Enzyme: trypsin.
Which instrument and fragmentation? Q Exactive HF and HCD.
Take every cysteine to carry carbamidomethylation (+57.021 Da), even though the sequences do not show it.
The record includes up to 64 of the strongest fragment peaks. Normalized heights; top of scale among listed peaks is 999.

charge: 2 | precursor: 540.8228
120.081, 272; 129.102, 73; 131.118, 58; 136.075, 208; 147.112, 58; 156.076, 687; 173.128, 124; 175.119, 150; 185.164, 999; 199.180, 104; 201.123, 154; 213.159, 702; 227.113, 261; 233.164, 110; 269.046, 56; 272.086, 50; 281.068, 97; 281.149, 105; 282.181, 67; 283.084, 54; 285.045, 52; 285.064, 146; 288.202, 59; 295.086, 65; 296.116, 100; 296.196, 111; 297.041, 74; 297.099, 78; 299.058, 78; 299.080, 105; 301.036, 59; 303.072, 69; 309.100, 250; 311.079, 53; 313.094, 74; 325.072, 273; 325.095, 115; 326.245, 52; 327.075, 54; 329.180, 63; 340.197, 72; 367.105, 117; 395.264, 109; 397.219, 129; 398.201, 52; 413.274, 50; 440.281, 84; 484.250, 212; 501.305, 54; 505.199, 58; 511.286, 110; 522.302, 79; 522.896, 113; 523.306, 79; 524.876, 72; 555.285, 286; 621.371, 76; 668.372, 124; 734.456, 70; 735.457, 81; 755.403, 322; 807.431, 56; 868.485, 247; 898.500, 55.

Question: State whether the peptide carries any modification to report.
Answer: Negative.

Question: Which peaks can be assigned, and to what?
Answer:
ion	m/z
y1	156.076
y2	227.113
y3	340.197
y4	397.219
y5	484.250
y6	555.285
y7	668.372
y8	755.403
y9	868.485
b2	213.159
b3	326.245
b4	413.274
b4-H2O	395.264
a2	185.164
internal LS-CO	173.128
internal LS	201.123
internal IASG	329.180

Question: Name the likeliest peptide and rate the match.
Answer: IVLSIASGLAH (99%)

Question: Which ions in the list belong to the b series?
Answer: b2, b3 and b4.